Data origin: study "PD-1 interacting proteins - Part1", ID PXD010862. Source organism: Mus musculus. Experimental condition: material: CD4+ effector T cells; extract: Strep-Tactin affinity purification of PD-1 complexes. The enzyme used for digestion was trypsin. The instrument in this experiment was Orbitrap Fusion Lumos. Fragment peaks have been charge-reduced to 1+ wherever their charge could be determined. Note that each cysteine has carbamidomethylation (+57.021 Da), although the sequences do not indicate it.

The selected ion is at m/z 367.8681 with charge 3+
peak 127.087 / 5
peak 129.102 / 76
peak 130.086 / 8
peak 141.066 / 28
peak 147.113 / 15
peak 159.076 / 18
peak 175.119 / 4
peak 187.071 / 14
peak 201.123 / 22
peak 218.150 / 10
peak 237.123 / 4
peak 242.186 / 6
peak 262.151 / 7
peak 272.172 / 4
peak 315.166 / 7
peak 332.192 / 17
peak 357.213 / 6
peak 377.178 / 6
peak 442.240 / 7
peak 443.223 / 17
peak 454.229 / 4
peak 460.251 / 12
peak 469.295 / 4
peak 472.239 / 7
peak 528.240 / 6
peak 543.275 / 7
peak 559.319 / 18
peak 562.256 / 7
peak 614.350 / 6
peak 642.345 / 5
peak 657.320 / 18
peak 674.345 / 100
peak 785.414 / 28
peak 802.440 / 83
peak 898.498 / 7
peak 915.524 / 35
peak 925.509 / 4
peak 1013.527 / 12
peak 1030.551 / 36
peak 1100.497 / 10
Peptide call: ADLKDVQNAK
Reliability: 99%
Alternative assignments: -
Modified residues: none
Calculated monoisotopic mass: 1100.5826 Da
Cleavages seen: 9 of 9
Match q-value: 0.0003
Observed mass: 1100.582 Da
Fragment ions:
- 129.102: y1-H2O+
- 130.086: y1-NH3+
- 147.113: y1+
- 159.076: a2+
- 187.071: b2+
- 201.123: y2-NH3+
- 218.150: y2+
- 242.186: int(LK)
- 315.166: y3-NH3+
- 332.192: y3+
- 357.213: int(DLK)
- 442.240: y4-H2O+
- 443.223: y4-NH3+
- 460.251: y4+
- 472.239: int(DLKD)
- 543.275: b5+
- 559.319: y5+
- 614.350: a6+
- 642.345: b6+
- 657.320: y6-NH3+
- 674.345: y6+
- 785.414: y7-NH3+
- 802.440: y7+
- 898.498: y8-NH3+
- 915.524: y8+
- 1013.527: y9-NH3+
- 1030.551: y9+